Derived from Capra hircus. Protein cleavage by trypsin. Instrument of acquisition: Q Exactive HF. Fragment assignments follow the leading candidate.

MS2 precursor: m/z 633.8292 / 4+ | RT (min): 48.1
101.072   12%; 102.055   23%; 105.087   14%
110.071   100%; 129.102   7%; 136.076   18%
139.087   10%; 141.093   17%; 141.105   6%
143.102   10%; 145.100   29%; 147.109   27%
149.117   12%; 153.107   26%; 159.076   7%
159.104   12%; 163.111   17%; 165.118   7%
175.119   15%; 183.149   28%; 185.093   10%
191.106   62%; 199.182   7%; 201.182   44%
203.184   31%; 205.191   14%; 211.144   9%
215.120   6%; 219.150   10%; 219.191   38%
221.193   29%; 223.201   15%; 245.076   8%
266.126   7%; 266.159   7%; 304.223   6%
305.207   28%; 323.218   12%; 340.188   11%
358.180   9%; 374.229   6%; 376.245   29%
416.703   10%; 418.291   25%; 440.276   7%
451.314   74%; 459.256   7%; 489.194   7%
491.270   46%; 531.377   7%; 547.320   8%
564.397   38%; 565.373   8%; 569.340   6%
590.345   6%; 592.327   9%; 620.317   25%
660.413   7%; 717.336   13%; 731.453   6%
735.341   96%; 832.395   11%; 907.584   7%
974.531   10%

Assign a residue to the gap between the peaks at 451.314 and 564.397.
It works out to 113.083, which fits leucine or isoleucine (L/I) (residue mass 113.084).

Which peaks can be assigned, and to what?
y1: 451.314
y2: 564.397
b1: 376.245
b2: 491.270
b3: 620.317
b4: 735.341
b5: 832.395
b10++: 717.336
y5-CH4SO: 907.584
a3: 592.327
internal PIM(+15.99): 358.180
imm. Q: 101.072
imm. E: 102.055
imm. H: 110.071

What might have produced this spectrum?
(+304.21)-ADEDPIM(+15.99)GFHQM(+15.99)FLLK(+304.21), very high, 99%

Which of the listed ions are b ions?
b1, b2, b3, b4, b5 and b10.

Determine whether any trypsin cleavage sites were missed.
None present.

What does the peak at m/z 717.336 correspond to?
Ion: b10++. m/z: 717.336. Corresponds to the first 10 residues (ADEDPIMGFH), charge 2+.